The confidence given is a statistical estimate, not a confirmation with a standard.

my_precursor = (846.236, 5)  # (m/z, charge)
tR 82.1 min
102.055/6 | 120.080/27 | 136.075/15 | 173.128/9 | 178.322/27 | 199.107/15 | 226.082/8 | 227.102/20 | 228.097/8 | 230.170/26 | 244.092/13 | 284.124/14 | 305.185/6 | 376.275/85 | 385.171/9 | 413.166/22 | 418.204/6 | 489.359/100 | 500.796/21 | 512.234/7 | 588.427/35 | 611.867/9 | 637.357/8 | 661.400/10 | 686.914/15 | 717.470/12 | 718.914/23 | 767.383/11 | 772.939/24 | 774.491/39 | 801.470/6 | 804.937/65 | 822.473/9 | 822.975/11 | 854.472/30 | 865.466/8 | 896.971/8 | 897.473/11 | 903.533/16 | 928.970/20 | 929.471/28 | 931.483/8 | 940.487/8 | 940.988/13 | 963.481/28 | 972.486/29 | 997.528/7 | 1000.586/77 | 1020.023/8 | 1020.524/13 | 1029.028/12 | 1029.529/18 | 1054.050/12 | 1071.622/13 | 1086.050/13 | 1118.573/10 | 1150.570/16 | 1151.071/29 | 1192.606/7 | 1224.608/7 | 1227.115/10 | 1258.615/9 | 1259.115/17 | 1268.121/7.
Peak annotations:
376.275,y1 +K(+229.16)
489.359,y2 +L
588.427,y3 +V
717.470,y4 +E
774.491,y5 +G
903.533,y6 +E
1000.586,y7 +P
500.796,y7(2+)
1071.622,y8 +A
637.357,b3 +(+229.16)-M(+15.99)FI
865.466,b5 +ID
611.867,b6(2+) +K(+229.16)
661.400,b7(2+) +V
718.914,b8(2+) +D
804.937,b10(2+) +GD
854.472,b11(2+) +V
928.970,b12(2+) +C(+45.99)
972.486,b13(2+) +S
1029.028,b14(2+) +L
1086.050,b15(2+) +N
1150.570,b16(2+) +E
801.470,b5-CH4SO
963.481,b13-H2O(2+)
1020.023,b14-H2O(2+)
1020.524,b14-NH3(2+)
1258.615,b18-H2O(2+)
1259.115,b18-NH3(2+)
199.107,int PE-CO
226.082,int NE-H2O
227.102,int PE
244.092,int NE
284.124,int PEG
413.166,int PEGE
512.234,int PEGEV
102.055,imm E
120.080,imm F
136.075,imm Y
230.170,cleaved tag
929.471,b12(2+) 13C
1029.529,b14(2+) 13C
1151.071,b16(2+) 13C
Best match: (+229.16)-M(+15.99)FIIDK(+229.16)VDGDVC(+45.99)SLNEFSITGSTYAPEGEVLK(+229.16) [confident, 99%]
Mods: a TMT 6/10/11-plex tag on the N-terminus, oxidation on M1, a TMT 6/10/11-plex tag on K6, methylthio (MMTS) blocking on C12 and a TMT 6/10/11-plex tag on K32; Calculated mass: 4226.1446 Da; Share of listed intensity explained: 80%; Bonds covered: 20 of 31; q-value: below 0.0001; From protein: Sarcoplasmic/endoplasmic reticulum calcium ATPase 1 (Atp2a1, Q8R429); Location: 366-397; Organism: Mus musculus; Order taken from the database: M1-I3, I4-D5, G9-D10, F17-Y24

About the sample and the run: The sample was sourced from Mus musculus. Conditions of this sample: strain: C57BL/6J; material: quadriceps muscle; extract: TiO2 phosphopeptide enrichment (acetyl-lysine flow-through); sex: female; mixed groups: young, aged, aged + Corylin, pooled reference. Protease: trypsin. Source instrument: Orbitrap Fusion Lumos.